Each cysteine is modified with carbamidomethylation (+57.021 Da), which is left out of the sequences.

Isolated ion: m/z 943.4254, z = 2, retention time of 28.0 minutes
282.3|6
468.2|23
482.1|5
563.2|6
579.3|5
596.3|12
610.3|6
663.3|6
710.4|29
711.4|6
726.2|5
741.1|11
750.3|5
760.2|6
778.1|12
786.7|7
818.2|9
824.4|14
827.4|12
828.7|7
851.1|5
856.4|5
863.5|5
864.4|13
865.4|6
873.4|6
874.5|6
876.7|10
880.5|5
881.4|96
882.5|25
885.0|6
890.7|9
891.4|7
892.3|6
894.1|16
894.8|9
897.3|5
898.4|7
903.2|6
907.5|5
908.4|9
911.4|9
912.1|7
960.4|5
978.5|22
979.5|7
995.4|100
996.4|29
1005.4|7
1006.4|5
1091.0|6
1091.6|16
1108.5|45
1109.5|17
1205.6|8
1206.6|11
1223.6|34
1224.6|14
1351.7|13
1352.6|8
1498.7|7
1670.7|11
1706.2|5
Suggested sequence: SQGDM[Oxidation]QDLNGNNQSVTR[Label:13C(6)]
Chance of being right: 99%
Modifications: oxidation on M5 and a heavy SILAC label on R17; Formula: C65[13C]6H118N26O32S; Calculated mass: 1884.8327 Da; Precursor error: +1.9 ppm; From protein: Signal transducer and activator of transcription 3 (STAT3, P40763); Measured neutral mass: 1884.836 Da; Stretches of unproven order: S1-Q2, G3-D4, S14-V15, T16-R17
Peak annotations: y2 = 282.3, y4 = 468.2, y5-NH3 = 579.3, y5 = 596.3, b6 = 663.3, y6 = 710.4, y6 isotope = 711.4, b7-H2O = 760.2, b7 = 778.1, y7 = 824.4, y8-NH3 = 864.4, y8-NH3 isotope = 865.4, b8-H2O = 873.4, y8 = 881.4, y8 isotope = 882.5, b8 = 891.4, y9-NH3 = 978.5, y9-NH3 isotope = 979.5, y9 = 995.4, y9 isotope = 996.4, b9 = 1005.4, b9 isotope = 1006.4, y10-NH3 = 1091.6, y10 = 1108.5, y10 isotope = 1109.5, y11-H2O = 1205.6, y11-NH3 = 1206.6, y11 = 1223.6, y11 isotope = 1224.6, y12 = 1351.7, y12 isotope = 1352.6, y13 = 1498.7, y15 = 1670.7

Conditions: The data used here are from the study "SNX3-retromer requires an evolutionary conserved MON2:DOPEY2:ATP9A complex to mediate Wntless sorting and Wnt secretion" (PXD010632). Taxonomy: Homo sapiens. Sample details: strain: RPE-1; material: cell lysate; extract: GFP nanotrap immunoprecipitation; silac channels: GFP (light), GFP-SNX3 (medium), GFP-SNX12 (heavy). Proteolysis: trypsin. Recorded with CID fragmentation (instrument: LTQ Orbitrap Velos). Fragment m/z values are accurate only to about 0.5.